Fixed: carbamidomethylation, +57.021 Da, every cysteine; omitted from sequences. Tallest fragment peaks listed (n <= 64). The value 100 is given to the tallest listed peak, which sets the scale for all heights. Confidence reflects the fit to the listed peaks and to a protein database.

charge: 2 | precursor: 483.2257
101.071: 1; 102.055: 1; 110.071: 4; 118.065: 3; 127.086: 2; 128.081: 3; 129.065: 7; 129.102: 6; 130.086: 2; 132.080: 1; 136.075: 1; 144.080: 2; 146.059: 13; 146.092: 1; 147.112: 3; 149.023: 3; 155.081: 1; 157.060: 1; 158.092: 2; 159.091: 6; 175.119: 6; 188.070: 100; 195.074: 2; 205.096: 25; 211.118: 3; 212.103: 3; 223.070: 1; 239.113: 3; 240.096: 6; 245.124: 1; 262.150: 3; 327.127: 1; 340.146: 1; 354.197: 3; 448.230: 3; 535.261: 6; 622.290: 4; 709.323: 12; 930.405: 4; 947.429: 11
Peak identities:
175.119,y1+ +R
262.150,y2+ +S
448.230,y3+ +W
535.261,y4+ +S
622.290,y5+ +S
709.323,y6+ +S
158.092,y1-NH3+
245.124,y2-NH3+
239.113,b2-H2O+
240.096,b2-NH3+
327.127,b3-NH3+
101.071,a1+
159.091,imm(W)
Best hit: QQSSSWSR
Probability correct: 99%
Other possibilities: none
PTMs: none; Formula: C39H60N14O15; Theoretical neutral mass: 964.4363 Da; Precursor neutral mass: 964.437 Da; Residues the ladder does not order: none

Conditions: Digest: trypsin. The instrument in this experiment was Q Exactive. These are deconvoluted peaks, so an ion of higher charge, the precursor included, can appear at its 1+ m/z.